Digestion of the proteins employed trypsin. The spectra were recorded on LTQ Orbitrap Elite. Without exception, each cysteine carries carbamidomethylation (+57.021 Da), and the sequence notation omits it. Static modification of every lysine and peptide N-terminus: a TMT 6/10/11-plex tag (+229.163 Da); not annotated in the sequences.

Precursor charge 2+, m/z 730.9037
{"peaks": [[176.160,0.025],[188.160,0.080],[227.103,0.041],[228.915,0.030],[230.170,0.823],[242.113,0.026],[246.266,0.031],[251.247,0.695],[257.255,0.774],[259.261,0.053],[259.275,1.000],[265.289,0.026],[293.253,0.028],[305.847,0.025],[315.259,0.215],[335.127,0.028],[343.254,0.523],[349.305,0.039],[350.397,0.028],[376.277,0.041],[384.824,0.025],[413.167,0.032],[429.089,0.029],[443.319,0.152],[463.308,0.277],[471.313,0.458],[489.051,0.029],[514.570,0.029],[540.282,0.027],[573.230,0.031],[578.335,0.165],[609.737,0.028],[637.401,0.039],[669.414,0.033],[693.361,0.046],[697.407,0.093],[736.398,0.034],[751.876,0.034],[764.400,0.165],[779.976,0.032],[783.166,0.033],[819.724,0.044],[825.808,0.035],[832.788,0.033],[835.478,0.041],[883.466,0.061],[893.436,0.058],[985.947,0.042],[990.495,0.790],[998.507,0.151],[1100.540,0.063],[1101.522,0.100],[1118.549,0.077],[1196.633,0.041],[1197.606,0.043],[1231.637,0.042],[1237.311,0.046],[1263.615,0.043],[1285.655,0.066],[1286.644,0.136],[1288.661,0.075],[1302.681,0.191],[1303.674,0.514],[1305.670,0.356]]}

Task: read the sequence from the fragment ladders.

The precursor has m/z 730.9037 and charge 2+, which gives a neutral mass of 1459.793 Da.

From a start of water plus a proton (19.018), the y ions read from the C-terminal end:
y2 463.308: +444.290 = a gap that could be K(+229.16) + S
y3 578.335: +115.027 = D
y4 693.361: +115.026 = D
y5 764.400: +71.039 = A
y6 893.436: +129.036 = E
y7 990.495: +97.059 = P
y8 1118.549: +128.054 = Q
The whole peptide (MH+) lies 342.25 above the last y ion, matching L/I with the terminal +229.16

Starting from a proton (1.007), the b series reads from the N-terminus:
b1 343.254: +342.247 = L/I with the terminal +229.16
b2 471.313: +128.059 = Q
b4 697.407: +226.094 = a gap that could be E + P
b6 883.466: +186.059 = a gap that could be A + D, or E + G
b7 998.507: +115.041 = D
Subtracting water and the last b ion from MH+: 444.28 = a gap that could be K(+229.16) + S

Putting the steps together: LQPEADD[444.290]. This is not a full sequence. Leu and Ile weigh the same, so both are written L.

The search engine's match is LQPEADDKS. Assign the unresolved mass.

- K(+229.16)S: calculated 444.290, observed 444.290
The peptide's calculated mass is 1459.792 Da.

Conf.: 99%
Peak labels:
  230.170 cleaved tag
  990.495 y7
  343.254 b1
  471.313 b2
  463.308 y2
  315.259 a1
  578.335 y3
  764.400 y5
  443.319 a2
  998.507 b7
  1101.522 y8-NH3
  697.407 b4
  1118.549 y8
  1100.540 y8-H2O
  883.466 b6
  893.436 y6
  693.361 y4
  669.414 a4
  413.167 internal PEAD